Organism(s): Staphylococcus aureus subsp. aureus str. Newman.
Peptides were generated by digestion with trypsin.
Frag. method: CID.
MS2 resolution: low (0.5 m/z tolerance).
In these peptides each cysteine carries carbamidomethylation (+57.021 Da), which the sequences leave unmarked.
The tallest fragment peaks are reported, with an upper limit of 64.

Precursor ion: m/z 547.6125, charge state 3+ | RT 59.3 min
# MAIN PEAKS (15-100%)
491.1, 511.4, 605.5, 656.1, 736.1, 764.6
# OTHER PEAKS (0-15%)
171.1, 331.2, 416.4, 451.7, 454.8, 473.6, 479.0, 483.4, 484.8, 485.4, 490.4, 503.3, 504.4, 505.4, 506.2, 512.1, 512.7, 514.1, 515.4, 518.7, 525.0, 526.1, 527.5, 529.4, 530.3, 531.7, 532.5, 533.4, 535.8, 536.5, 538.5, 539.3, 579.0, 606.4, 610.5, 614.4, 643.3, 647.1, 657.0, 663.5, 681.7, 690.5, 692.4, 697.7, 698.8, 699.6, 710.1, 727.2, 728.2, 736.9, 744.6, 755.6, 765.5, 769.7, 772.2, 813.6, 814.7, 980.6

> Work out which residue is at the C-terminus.
Residue: arginine (R).

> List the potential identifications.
{"IGCTFCASTLGGLKR": "99%"}

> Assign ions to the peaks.
171.1 [b2]; 331.2 [b3]; 451.7 [y9^2]; 491.1 [y13^3]; 530.3 [y5]; 531.7 [y10^2]; 605.5 [y11^2]; 656.1 [y12^2]; 736.1 [y13^2]; 744.6 [y7]; 764.6 [y14^2]

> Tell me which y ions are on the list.
y5, y7, y9, y10, y11, y12, y13 and y14.

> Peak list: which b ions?
b2 and b3.

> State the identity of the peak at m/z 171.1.
That peak, m/z 171.1, is b2: the first 2 residues (IG), charge 1+.

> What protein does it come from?
Probable dual-specificity RNA methyltransferase RlmN (rlmN, A6QGB8), residues 129 to 143.